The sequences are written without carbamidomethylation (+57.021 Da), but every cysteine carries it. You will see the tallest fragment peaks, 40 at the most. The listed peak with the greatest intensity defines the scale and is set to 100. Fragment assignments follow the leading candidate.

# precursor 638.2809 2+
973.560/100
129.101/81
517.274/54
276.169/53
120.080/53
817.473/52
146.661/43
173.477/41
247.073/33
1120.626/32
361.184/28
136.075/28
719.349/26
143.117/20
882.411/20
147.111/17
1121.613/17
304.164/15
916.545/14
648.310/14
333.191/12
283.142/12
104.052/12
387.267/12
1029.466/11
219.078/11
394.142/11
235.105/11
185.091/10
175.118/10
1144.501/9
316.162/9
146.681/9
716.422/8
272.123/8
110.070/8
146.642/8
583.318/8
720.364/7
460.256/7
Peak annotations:
147.111	y(1) +K
333.191	y(2) +W
517.274	y(4) +PS
648.310	y(5) +M
719.349	y(6) +A
882.411	y(7) +Y
1029.466	y(8) +F
1144.501	y(9) +D
247.073	b(2) +MD
394.142	b(3) +F
129.101	y(1)-H2O
316.162	y(2)-NH3
219.078	a(2)
104.052	immonium M
120.080	immonium F
136.075	immonium Y
Leading candidate: MDFYAMPSWK
Estimated confidence: 99%
Alternatives: nothing close
Explained intensity: 43%
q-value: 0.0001

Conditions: Sample source (organism): Labeo rohita. Conditions of this sample: material: intestine tissue; treatment: vehicle (PBS injection); time: 48 hours post infection. Proteins were digested with trypsin. Instrument used: Orbitrap Fusion. Fragmentation used: HCD.